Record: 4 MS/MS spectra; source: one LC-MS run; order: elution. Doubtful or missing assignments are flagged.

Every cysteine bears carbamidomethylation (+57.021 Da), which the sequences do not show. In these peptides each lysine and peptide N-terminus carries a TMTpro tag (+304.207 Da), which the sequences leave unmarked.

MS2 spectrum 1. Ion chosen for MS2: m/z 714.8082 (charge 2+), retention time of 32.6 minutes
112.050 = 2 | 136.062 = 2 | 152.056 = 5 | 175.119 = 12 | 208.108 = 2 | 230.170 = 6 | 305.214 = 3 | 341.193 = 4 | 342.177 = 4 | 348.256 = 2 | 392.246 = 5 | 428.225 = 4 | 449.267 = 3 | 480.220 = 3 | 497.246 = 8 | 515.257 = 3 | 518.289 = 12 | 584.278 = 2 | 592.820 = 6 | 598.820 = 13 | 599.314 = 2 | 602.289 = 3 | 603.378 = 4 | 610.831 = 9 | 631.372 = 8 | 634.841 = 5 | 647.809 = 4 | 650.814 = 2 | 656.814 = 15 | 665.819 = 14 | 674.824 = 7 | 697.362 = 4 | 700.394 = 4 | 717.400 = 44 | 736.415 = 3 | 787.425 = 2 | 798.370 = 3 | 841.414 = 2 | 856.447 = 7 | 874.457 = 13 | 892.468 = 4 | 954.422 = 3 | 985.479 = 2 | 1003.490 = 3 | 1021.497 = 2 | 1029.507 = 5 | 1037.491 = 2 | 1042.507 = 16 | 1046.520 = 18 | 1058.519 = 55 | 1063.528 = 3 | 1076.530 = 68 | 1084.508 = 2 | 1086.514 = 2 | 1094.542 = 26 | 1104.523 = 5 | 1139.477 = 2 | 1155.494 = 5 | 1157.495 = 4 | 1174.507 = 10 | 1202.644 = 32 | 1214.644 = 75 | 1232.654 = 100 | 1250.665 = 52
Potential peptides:
- SGS(+79.97)ISSSPS(+79.97)R (confidence 45%)
- SGS(+79.97)ISSS(+79.97)PSR (confidence 40%)
- none of these (confidence 15%)
Protein: Delta(14)-sterol reductase LBR (Lbr, Q3U9G9)
Fragment assignments (top candidate):
112.050 = 2 <unassigned> | 136.062 = 2 <unassigned> | 152.056 = 5 <unassigned> | 175.119 = 12 <y(1)> | 208.108 = 2 <unassigned> | 230.170 = 6 <unassigned> | 305.214 = 3 <intact tag> | 341.193 = 4 <y(3)-H3PO4> | 342.177 = 4 <unassigned> | 348.256 = 2 <unassigned> | 392.246 = 5 <b(1)> | 428.225 = 4 <y(4)-H3PO4> | 449.267 = 3 <b(2)> | 480.220 = 3 <unassigned> | 497.246 = 8 <unassigned> | 515.257 = 3 <y(5)-H3PO4> | 518.289 = 12 <b(3)-H3PO4> | 584.278 = 2 <unassigned> | 592.820 = 6 <unassigned> | 598.820 = 13 <unassigned> | 599.314 = 2 <unassigned> | 602.289 = 3 <y(6)-H3PO4> | 603.378 = 4 <unassigned> | 610.831 = 9 <unassigned> | 631.372 = 8 <b(4)-H3PO4> | 634.841 = 5 <unassigned> | 647.809 = 4 <unassigned> | 650.814 = 2 <unassigned> | 656.814 = 15 <unassigned> | 665.819 = 14 <parent-H3PO4++> | 674.824 = 7 <unassigned> | 697.362 = 4 <unassigned> | 700.394 = 4 <unassigned> | 717.400 = 44 <unassigned> | 736.415 = 3 <unassigned> | 787.425 = 2 <unassigned> | 798.370 = 3 <b(5)-H2O> | 841.414 = 2 <unassigned> | 856.447 = 7 <unassigned> | 874.457 = 13 <unassigned> | 892.468 = 4 <b(7)-H3PO4> | 954.422 = 3 <unassigned> | 985.479 = 2 <unassigned> | 1003.490 = 3 <unassigned> | 1021.497 = 2 <unassigned> | 1029.507 = 5 <unassigned> | 1037.491 = 2 <unassigned> | 1042.507 = 16 <unassigned> | 1046.520 = 18 <unassigned> | 1058.519 = 55 <unassigned> | 1063.528 = 3 <unassigned> | 1076.530 = 68 <unassigned> | 1084.508 = 2 <unassigned> | 1086.514 = 2 <unassigned> | 1094.542 = 26 <unassigned> | 1104.523 = 5 <unassigned> | 1139.477 = 2 <unassigned> | 1155.494 = 5 <unassigned> | 1157.495 = 4 <unassigned> | 1174.507 = 10 <unassigned> | 1202.644 = 32 <unassigned> | 1214.644 = 75 <unassigned> | 1232.654 = 100 <unassigned> | 1250.665 = 52 <unassigned>

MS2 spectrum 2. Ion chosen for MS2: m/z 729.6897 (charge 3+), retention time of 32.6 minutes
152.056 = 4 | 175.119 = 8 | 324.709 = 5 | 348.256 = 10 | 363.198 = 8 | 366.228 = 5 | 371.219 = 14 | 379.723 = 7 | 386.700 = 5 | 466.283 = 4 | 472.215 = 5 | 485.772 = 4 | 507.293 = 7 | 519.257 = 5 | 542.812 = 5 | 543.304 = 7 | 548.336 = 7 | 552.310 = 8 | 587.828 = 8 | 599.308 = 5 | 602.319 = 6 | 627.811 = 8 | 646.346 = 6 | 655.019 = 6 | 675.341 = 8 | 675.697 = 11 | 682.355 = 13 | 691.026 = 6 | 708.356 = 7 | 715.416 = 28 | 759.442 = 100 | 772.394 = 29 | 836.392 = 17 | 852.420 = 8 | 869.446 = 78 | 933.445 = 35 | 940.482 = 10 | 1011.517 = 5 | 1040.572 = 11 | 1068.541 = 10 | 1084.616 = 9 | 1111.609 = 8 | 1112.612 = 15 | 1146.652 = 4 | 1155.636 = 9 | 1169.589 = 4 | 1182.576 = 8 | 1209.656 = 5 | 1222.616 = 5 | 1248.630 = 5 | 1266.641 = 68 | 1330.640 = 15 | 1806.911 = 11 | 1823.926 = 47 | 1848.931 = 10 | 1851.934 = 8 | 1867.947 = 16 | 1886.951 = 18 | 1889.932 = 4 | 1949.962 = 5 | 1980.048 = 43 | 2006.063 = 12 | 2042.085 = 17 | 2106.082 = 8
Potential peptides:
- RNTT(+79.97)PTGAAPPAGM(+15.99)TSTR (confidence 80%)
- RNT(+79.97)TPTGAAPPAGM(+15.99)TSTR (confidence 5%)
Protein: Microtubule-associated protein 4 (Map4, P27546)
Fragment assignments (top candidate):
152.056 = 4 <unassigned> | 175.119 = 8 <y(1)> | 324.709 = 5 <unassigned> | 348.256 = 10 <unassigned> | 363.198 = 8 <y(3)> | 366.228 = 5 <unassigned> | 371.219 = 14 <unassigned> | 379.723 = 7 <unassigned> | 386.700 = 5 <unassigned> | 466.283 = 4 <unassigned> | 472.215 = 5 <unassigned> | 485.772 = 4 <unassigned> | 507.293 = 7 <unassigned> | 519.257 = 5 <b(6)-H2O++> | 542.812 = 5 <unassigned> | 543.304 = 7 <b(8)-H3PO4++> | 548.336 = 7 <unassigned> | 552.310 = 8 <unassigned> | 587.828 = 8 <unassigned> | 599.308 = 5 <unassigned> | 602.319 = 6 <unassigned> | 627.811 = 8 <b(9)++> | 646.346 = 6 <unassigned> | 655.019 = 6 <unassigned> | 675.341 = 8 <y(7)-CH4SO> | 675.697 = 11 <unassigned> | 682.355 = 13 <unassigned> | 691.026 = 6 <unassigned> | 708.356 = 7 <parent-CH4SO+++> | 715.416 = 28 <unassigned> | 759.442 = 100 <b(4)-H3PO4> | 772.394 = 29 <y(8)-CH4SO> | 836.392 = 17 <y(8)> | 852.420 = 8 <unassigned> | 869.446 = 78 <y(9)-CH4SO> | 933.445 = 35 <y(9)> | 940.482 = 10 <y(10)-CH4SO> | 1011.517 = 5 <y(11)-CH4SO> | 1040.572 = 11 <unassigned> | 1068.541 = 10 <y(12)-CH4SO> | 1084.616 = 9 <unassigned> | 1111.609 = 8 <unassigned> | 1112.612 = 15 <unassigned> | 1146.652 = 4 <unassigned> | 1155.636 = 9 <unassigned> | 1169.589 = 4 <y(13)-CH4SO> | 1182.576 = 8 <unassigned> | 1209.656 = 5 <unassigned> | 1222.616 = 5 <unassigned> | 1248.630 = 5 <unassigned> | 1266.641 = 68 <y(14)-CH4SO> | 1330.640 = 15 <y(14)> | 1806.911 = 11 <unassigned> | 1823.926 = 47 <unassigned> | 1848.931 = 10 <unassigned> | 1851.934 = 8 <unassigned> | 1867.947 = 16 <unassigned> | 1886.951 = 18 <unassigned> | 1889.932 = 4 <unassigned> | 1949.962 = 5 <unassigned> | 1980.048 = 43 <unassigned> | 2006.063 = 12 <unassigned> | 2042.085 = 17 <unassigned> | 2106.082 = 8 <unassigned>

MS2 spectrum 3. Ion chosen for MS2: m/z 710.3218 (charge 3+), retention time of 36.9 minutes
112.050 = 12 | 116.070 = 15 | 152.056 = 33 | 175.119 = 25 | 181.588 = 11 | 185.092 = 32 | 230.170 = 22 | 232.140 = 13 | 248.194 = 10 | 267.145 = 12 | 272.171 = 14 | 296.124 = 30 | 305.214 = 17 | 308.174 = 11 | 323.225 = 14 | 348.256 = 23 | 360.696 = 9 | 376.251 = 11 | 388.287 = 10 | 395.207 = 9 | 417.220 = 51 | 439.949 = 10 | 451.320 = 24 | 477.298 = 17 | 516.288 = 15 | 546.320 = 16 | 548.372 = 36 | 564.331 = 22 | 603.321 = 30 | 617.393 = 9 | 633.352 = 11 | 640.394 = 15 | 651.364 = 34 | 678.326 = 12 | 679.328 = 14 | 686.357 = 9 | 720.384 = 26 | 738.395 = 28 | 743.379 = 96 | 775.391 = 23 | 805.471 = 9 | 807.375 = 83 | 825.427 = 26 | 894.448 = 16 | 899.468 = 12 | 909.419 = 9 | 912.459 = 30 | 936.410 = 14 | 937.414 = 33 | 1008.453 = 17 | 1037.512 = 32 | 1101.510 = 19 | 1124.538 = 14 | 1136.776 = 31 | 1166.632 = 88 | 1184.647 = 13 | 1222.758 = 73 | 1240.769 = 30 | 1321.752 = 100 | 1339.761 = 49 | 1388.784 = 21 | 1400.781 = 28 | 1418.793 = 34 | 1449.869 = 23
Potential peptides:
- ATSSSSSSS(+79.97)GVGM(+15.99)SVGQGR (confidence 75%)
- ATSSSSSS(+79.97)SGVGM(+15.99)SVGQGR (confidence 20%)
Protein: Lamin-B2 (Lmnb2, P21619)
Fragment assignments (top candidate):
112.050 = 12 <unassigned> | 116.070 = 15 <unassigned> | 152.056 = 33 <unassigned> | 175.119 = 25 <y(1)> | 181.588 = 11 <unassigned> | 185.092 = 32 <unassigned> | 230.170 = 22 <unassigned> | 232.140 = 13 <y(2)> | 248.194 = 10 <unassigned> | 267.145 = 12 <unassigned> | 272.171 = 14 <unassigned> | 296.124 = 30 <unassigned> | 305.214 = 17 <intact tag> | 308.174 = 11 <unassigned> | 323.225 = 14 <unassigned> | 348.256 = 23 <a(1)> | 360.696 = 9 <unassigned> | 376.251 = 11 <b(1)> | 388.287 = 10 <unassigned> | 395.207 = 9 <unassigned> | 417.220 = 51 <y(4)> | 439.949 = 10 <unassigned> | 451.320 = 24 <unassigned> | 477.298 = 17 <b(2)> | 516.288 = 15 <y(5)> | 546.320 = 16 <b(3)-H2O> | 548.372 = 36 <unassigned> | 564.331 = 22 <b(3)> | 603.321 = 30 <y(6)> | 617.393 = 9 <unassigned> | 633.352 = 11 <b(4)-H2O> | 640.394 = 15 <unassigned> | 651.364 = 34 <b(4)> | 678.326 = 12 <unassigned> | 679.328 = 14 <unassigned> | 686.357 = 9 <y(7)-CH4SO> | 720.384 = 26 <b(5)-H2O> | 738.395 = 28 <b(5)> | 743.379 = 96 <y(8)-CH4SO> | 775.391 = 23 <unassigned> | 805.471 = 9 <unassigned> | 807.375 = 83 <y(8)> | 825.427 = 26 <b(6)> | 894.448 = 16 <b(7)-H2O> | 899.468 = 12 <y(10)-CH4SO> | 909.419 = 9 <unassigned> | 912.459 = 30 <b(7)> | 936.410 = 14 <unassigned> | 937.414 = 33 <unassigned> | 1008.453 = 17 <unassigned> | 1037.512 = 32 <unassigned> | 1101.510 = 19 <unassigned> | 1124.538 = 14 <unassigned> | 1136.776 = 31 <unassigned> | 1166.632 = 88 <unassigned> | 1184.647 = 13 <unassigned> | 1222.758 = 73 <unassigned> | 1240.769 = 30 <unassigned> | 1321.752 = 100 <unassigned> | 1339.761 = 49 <unassigned> | 1388.784 = 21 <unassigned> | 1400.781 = 28 <unassigned> | 1418.793 = 34 <unassigned> | 1449.869 = 23 <unassigned>

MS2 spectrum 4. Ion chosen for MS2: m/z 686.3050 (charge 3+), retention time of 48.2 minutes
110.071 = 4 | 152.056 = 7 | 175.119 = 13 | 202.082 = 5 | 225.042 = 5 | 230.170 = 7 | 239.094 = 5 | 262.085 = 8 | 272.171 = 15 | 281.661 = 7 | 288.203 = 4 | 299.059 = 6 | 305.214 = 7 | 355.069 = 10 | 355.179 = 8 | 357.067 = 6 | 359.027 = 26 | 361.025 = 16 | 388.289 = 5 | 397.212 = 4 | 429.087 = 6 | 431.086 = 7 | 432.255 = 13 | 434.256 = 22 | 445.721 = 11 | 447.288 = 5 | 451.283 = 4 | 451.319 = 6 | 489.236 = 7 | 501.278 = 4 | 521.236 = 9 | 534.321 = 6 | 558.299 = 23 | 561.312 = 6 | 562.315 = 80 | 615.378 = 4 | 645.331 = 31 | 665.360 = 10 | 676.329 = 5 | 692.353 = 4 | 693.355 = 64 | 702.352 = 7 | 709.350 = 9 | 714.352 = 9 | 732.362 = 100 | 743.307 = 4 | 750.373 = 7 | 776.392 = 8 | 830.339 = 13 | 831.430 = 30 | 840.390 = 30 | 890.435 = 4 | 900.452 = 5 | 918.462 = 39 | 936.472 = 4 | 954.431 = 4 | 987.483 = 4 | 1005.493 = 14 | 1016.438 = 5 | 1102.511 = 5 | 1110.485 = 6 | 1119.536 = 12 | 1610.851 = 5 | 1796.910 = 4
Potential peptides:
- EQMM(+15.99)NSSVSSGS(+79.97)GSLR (confidence 95%)
PTMs: oxidation on M4 and phosphorylation on S12
Protein: Disks large homolog 1 (Dlg1, Q811D0)
Fragment assignments:
110.071 = 4 <unassigned> | 152.056 = 7 <unassigned> | 175.119 = 13 <y(1)> | 202.082 = 5 <int(NS)> | 225.042 = 5 <unassigned> | 230.170 = 7 <unassigned> | 239.094 = 5 <unassigned> | 262.085 = 8 <int(M(+15.99)N)> | 272.171 = 15 <unassigned> | 281.661 = 7 <unassigned> | 288.203 = 4 <y(2)> | 299.059 = 6 <unassigned> | 305.214 = 7 <intact tag> | 355.069 = 10 <unassigned> | 355.179 = 8 <unassigned> | 357.067 = 6 <unassigned> | 359.027 = 26 <unassigned> | 361.025 = 16 <unassigned> | 388.289 = 5 <unassigned> | 397.212 = 4 <unassigned> | 429.087 = 6 <unassigned> | 431.086 = 7 <unassigned> | 432.255 = 13 <y(4)> | 434.256 = 22 <b(1)> | 445.721 = 11 <unassigned> | 447.288 = 5 <unassigned> | 451.283 = 4 <unassigned> | 451.319 = 6 <unassigned> | 489.236 = 7 <unassigned> | 501.278 = 4 <y(5)-H3PO4> | 521.236 = 9 <unassigned> | 534.321 = 6 <a(2)> | 558.299 = 23 <y(6)-H3PO4> | 561.312 = 6 <unassigned> | 562.315 = 80 <b(2)> | 615.378 = 4 <unassigned> | 645.331 = 31 <y(7)-H3PO4> | 665.360 = 10 <a(3)> | 676.329 = 5 <b(3)-NH3> | 692.353 = 4 <unassigned> | 693.355 = 64 <b(3)> | 702.352 = 7 <unassigned> | 709.350 = 9 <unassigned> | 714.352 = 9 <unassigned> | 732.362 = 100 <y(8)-H3PO4> | 743.307 = 4 <y(7)> | 750.373 = 7 <unassigned> | 776.392 = 8 <b(4)-CH4SO> | 830.339 = 13 <y(8)> | 831.430 = 30 <y(9)-H3PO4> | 840.390 = 30 <b(4)> | 890.435 = 4 <b(5)-CH4SO> | 900.452 = 5 <unassigned> | 918.462 = 39 <y(10)-H3PO4> | 936.472 = 4 <unassigned> | 954.431 = 4 <b(5)> | 987.483 = 4 <unassigned> | 1005.493 = 14 <y(11)-H3PO4> | 1016.438 = 5 <y(10)> | 1102.511 = 5 <unassigned> | 1110.485 = 6 <b(7)-H2O> | 1119.536 = 12 <y(12)-H3PO4> | 1610.851 = 5 <unassigned> | 1796.910 = 4 <unassigned>

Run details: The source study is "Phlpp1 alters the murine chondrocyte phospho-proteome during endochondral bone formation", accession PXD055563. Sample organism: Mus musculus. Sample conditions: material: chondrocytes; extract: phosphopeptide enriched (Fe-NTA); fraction: 03. For digestion, trypsin was used. The peptides were measured on Orbitrap Fusion Lumos.